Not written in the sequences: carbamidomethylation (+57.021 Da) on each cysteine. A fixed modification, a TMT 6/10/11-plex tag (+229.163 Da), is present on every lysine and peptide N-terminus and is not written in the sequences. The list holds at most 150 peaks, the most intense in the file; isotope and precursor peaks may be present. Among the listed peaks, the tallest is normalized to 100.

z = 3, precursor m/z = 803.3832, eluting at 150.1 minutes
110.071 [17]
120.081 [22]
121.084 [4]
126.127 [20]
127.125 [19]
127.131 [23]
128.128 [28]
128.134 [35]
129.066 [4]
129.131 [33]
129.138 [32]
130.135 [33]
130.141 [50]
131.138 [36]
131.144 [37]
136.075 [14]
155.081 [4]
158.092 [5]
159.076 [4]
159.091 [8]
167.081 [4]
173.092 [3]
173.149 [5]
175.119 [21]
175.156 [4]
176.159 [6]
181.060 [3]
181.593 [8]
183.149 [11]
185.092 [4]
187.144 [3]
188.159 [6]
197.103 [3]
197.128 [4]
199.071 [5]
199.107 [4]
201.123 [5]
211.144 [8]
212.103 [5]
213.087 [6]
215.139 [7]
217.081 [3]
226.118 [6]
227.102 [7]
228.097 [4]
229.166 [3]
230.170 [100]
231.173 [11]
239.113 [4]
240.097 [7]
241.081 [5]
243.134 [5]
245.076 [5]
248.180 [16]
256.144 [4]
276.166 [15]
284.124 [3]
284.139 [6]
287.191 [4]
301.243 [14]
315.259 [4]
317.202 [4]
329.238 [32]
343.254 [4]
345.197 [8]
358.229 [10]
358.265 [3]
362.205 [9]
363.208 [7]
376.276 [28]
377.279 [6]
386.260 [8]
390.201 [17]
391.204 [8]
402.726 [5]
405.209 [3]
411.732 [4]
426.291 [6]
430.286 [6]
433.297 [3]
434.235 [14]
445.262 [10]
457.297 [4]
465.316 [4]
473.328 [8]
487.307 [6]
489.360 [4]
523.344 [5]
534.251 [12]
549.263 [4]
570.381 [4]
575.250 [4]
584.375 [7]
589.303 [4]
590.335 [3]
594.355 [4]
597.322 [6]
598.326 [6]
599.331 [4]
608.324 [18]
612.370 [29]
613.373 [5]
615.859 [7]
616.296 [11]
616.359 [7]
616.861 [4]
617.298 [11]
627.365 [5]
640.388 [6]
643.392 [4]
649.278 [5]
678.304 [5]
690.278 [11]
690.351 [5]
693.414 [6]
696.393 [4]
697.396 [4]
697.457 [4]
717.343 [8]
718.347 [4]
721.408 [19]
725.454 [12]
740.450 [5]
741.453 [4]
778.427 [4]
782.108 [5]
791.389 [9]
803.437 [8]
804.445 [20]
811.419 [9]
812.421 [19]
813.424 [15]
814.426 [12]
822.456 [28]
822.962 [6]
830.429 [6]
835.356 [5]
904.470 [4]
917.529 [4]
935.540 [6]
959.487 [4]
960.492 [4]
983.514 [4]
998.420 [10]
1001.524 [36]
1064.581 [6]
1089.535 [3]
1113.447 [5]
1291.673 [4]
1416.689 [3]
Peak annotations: 175.119 -> y1 | 276.166 -> y2 | 405.209 -> y3 | 534.251 -> y4 | 649.278 -> y5 | 835.356 -> y6 | 998.420 -> y7 | 1113.447 -> y8 | 329.238 -> b1 | 426.291 -> b2 | 612.370 -> b3 | 725.454 -> b4 | 158.092 -> y1-NH3 | 594.355 -> b3-H2O | 301.243 -> a1 | 584.375 -> a3 | 697.457 -> a4 | 136.075 -> Y immonium | 159.091 -> W immonium | 230.170 -> whole tag | 126.127 -> tag reporter | 127.125 -> tag reporter | 127.131 -> tag reporter | 128.128 -> tag reporter | 128.134 -> tag reporter | 129.131 -> tag reporter | 129.138 -> tag reporter | 130.135 -> tag reporter | 130.141 -> tag reporter | 131.138 -> tag reporter | 131.144 -> tag reporter | 231.173 -> whole tag M+1 | 613.373 -> b3 M+1
Possible identities:
- VPWIQQEGQDYWDEETR (99%)
Mods: only the fixed ones; Elemental formula: C105[13C]4H155N26[15N]O35; Precursor mass error: -0.2 ppm; Bond coverage: 12 of 16; Neutral mass: 2407.128 Da; Residues the ladder does not order: Q5-Q9
Likely interfering peptide: QSYLTLESGTVPLLEDTASR, 3+, precursor 803.76. Ions: 434.235 -> y4 | 445.262 -> b2 | 549.263 -> y5 | 608.324 -> b3 | 678.304 -> y6 | 721.408 -> b4 | 791.389 -> y7 | 822.456 -> b5 | 904.470 -> y8 | 935.540 -> b6 | 1001.524 -> y9 | 1064.581 -> b7

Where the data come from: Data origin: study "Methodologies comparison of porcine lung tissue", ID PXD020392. Biological source: Sus scrofa domesticus. Sample conditions: material: lung tissue; tmt mix: control and hydrogen sulfide inhalation lung samples; fraction: fraction 4. The digesting enzyme was trypsin. Instrument: Orbitrap Fusion Lumos; fragmentation: HCD.